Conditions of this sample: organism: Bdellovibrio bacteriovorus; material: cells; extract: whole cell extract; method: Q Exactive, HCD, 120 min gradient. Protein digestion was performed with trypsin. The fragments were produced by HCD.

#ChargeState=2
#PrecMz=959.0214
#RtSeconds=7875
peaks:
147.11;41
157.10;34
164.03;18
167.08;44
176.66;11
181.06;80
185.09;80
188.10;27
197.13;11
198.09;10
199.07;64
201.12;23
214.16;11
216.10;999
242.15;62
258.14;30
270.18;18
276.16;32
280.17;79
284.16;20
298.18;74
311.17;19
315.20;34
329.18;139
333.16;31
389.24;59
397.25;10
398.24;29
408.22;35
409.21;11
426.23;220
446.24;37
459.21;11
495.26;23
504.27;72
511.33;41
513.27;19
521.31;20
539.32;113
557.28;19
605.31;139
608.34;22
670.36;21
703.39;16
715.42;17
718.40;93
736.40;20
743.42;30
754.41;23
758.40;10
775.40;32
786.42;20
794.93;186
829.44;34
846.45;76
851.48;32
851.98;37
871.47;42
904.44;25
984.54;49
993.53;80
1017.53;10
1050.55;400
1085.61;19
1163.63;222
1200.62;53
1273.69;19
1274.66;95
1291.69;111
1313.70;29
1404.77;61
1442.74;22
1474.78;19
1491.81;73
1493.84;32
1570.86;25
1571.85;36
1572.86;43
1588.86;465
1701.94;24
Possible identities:
  SQIPSLQLGFQITDLEK | 0.99
Molecular formula: C86H141N21O28
Precursor mass error: +1.4 ppm
Matched intensity: 87%
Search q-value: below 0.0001
Source protein: Putative lactoylglutathione lyase (Bd2520, Q6MK89)
Organism: Bdellovibrio bacteriovorus
Interpreted peaks: 147.11: y1, 276.16: y2, 389.24: y3, 504.27: y4, 605.31: y5, 718.40: y6, 846.45: y7, 993.53: y8, 1050.55: y9, 1163.63: y10, 1291.69: y11, 1404.77: y12, 1491.81: y13, 1588.86: y14, 794.93: y14++, 1701.94: y15, 851.48: y15++, 216.10: b2, 329.18: b3, 426.23: b4, 513.27: b5, 754.41: b7, 258.14: y2-H2O, 829.44: y7-NH3, 1274.66: y11-NH3, 1474.78: y13-NH3, 1570.86: y14-H2O, 786.42: y14-NH3++, 198.09: b2-H2O, 199.07: b2-NH3, 311.17: b3-H2O, 408.22: b4-H2O, 409.21: b4-NH3, 495.26: b5-H2O, 608.34: b6-H2O, 736.40: b7-H2O, 188.10: a2, 398.24: a4, 157.10: PS-CO internal, 167.08: PS-H2O internal, 185.09: PS internal, 201.12: SL internal, 214.16: QI-CO internal, 242.15: QI internal, 280.17: IPS-H2O internal, 298.18: IPS internal, 333.16: GFQ internal, 446.24: QLGF internal, 459.21: TDLE internal, 539.32: PSLQL internal, 851.98: y15++ M+1, 1571.85: y14-H2O M+1, 1572.86: y14-H2O M+2